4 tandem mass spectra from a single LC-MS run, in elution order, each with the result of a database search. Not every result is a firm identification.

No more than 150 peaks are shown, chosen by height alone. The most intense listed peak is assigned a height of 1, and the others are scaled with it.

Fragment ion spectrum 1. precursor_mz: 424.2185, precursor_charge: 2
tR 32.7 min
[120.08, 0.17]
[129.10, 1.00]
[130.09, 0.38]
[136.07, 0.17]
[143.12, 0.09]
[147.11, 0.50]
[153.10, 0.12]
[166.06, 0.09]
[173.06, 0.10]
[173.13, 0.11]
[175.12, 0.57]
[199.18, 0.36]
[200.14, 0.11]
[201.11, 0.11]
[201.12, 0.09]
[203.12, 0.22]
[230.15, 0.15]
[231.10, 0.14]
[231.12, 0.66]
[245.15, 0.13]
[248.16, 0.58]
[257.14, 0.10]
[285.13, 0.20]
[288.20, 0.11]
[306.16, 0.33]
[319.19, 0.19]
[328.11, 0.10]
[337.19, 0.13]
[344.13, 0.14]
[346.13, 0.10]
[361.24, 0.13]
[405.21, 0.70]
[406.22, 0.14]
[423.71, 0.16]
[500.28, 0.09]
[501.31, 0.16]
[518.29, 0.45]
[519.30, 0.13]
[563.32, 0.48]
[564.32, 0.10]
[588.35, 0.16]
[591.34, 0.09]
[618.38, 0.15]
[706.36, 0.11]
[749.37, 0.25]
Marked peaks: nothing assigned
Best match: unassigned

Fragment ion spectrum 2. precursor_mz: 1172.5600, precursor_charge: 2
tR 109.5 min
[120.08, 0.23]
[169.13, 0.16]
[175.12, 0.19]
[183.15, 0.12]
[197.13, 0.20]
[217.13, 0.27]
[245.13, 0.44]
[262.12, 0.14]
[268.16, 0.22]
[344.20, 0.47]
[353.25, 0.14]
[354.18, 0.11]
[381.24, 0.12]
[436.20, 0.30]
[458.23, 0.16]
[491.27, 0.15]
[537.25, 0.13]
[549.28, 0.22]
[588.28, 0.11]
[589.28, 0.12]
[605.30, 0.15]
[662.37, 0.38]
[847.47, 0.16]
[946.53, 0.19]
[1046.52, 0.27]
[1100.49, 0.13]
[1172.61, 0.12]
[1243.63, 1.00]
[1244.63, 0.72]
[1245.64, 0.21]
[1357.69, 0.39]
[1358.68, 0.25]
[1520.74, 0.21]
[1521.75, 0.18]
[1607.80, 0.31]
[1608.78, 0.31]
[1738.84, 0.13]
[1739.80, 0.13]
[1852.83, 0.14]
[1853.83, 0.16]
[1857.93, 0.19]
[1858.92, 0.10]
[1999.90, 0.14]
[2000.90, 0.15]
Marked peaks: nothing assigned
Best match: no peptide assigned

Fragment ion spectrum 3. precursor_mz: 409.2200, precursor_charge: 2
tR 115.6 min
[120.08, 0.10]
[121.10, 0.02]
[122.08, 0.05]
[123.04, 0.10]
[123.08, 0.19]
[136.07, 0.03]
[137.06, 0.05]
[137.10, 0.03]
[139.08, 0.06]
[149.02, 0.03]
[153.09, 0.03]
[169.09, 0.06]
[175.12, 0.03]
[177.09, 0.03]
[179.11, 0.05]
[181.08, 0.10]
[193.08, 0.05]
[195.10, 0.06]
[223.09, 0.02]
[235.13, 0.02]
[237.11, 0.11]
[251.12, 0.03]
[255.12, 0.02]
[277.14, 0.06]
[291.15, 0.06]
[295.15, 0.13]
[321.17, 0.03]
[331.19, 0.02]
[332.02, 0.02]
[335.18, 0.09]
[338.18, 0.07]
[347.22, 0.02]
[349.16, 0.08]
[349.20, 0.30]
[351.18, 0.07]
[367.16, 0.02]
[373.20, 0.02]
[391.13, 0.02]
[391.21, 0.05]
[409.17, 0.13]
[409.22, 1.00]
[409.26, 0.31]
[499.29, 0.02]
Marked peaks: nothing assigned
Best match: no confident match

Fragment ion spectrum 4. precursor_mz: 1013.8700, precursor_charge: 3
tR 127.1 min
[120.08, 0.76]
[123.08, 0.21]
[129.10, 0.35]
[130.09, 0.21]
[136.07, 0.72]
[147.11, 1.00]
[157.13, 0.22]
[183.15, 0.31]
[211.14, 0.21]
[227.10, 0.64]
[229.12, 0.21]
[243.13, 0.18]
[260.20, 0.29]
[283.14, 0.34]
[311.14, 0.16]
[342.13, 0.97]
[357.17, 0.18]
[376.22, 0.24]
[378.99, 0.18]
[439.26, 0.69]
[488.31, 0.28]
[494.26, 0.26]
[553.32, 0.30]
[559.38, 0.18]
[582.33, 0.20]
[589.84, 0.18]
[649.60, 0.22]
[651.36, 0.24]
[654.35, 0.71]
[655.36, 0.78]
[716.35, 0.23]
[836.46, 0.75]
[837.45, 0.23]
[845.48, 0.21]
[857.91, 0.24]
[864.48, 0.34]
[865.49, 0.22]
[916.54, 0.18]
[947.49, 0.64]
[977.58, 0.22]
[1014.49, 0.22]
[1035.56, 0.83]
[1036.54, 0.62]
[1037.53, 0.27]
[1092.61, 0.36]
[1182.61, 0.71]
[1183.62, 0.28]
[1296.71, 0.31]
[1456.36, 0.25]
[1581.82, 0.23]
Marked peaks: nothing assigned
Best match: unidentified

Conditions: The sample material stems from Rattus norvegicus. Digest: trypsin. The measurements were made on Q Exactive.